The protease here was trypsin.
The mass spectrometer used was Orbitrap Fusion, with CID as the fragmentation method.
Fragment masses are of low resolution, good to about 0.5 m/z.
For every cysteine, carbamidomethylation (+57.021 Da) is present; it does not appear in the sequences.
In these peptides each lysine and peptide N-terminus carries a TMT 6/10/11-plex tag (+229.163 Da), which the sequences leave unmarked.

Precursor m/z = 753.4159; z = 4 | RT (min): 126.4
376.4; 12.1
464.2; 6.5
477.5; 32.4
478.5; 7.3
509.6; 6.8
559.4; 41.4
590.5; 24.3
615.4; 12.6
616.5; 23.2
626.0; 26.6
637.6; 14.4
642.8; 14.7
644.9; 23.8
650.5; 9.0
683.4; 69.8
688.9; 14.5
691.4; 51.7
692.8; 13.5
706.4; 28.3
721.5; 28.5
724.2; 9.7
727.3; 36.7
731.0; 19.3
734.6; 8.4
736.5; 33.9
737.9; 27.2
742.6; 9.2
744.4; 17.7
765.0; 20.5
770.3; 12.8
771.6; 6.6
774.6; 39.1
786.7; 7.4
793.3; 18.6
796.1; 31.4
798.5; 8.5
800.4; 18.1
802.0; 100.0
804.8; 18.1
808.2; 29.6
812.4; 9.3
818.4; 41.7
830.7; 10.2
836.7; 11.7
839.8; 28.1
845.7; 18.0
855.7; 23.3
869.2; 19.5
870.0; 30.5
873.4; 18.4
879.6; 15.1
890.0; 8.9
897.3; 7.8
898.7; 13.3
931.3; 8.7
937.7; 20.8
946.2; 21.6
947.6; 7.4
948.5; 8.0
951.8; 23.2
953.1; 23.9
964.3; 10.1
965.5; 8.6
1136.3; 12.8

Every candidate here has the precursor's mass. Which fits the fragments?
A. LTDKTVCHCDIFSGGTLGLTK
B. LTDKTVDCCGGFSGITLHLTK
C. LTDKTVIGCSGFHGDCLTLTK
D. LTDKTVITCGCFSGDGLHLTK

The answer is C.

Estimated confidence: high
Assignments:
683.4 b_15^3+
691.4 y_4
818.4 y_18^3+
559.4 b_3
736.5 b_16^3+
477.5 y_2
796.1 b_11^2+
590.5 y_3
804.8 y_5
637.6 y_9^2+
898.7 b_4-18
376.4 y_1
724.2 b_9^2+
786.7 y_5-18
947.6 y_6-17
478.5 y_2 isotope
509.6 b_5^2+